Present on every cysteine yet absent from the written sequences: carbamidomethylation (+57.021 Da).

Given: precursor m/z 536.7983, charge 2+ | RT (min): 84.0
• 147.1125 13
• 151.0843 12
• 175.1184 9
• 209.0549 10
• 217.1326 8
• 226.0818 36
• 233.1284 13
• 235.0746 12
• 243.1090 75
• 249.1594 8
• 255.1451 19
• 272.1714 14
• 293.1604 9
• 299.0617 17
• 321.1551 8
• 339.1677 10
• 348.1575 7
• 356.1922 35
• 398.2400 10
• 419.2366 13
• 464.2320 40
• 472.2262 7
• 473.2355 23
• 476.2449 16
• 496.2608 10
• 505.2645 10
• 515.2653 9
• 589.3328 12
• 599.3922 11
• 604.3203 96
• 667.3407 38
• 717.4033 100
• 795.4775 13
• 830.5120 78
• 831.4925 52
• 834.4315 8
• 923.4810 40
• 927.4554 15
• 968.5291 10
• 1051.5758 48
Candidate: NQLIGQFPR
Estimated confidence: secure, 99%
Other possibilities: none found
Molecular formula: C48H77N15O13
Calculated monoisotopic mass: 1071.5825 Da
Bonds covered: 6 of 8
Peaks accounted for: 175.1184 y(1)+, 226.0818 b(2)-NH3+, 243.1090 b(2)+, 255.1451 y(2)-NH3+, 272.1714 y(2)+, 339.1677 b(3)-NH3+, 356.1922 b(3)+, 419.2366 y(3)+, 604.3203 y(5)+, 717.4033 y(6)+

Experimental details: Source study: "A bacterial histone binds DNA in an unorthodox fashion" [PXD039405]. Recorded for this sample: organism: Bdellovibrio bacteriovorus; material: cells; extract: whole cell extract; method: Q Exactive, HCD, 120 min gradient. Proteins were subjected to digestion with trypsin. Ion dissociation was performed by HCD.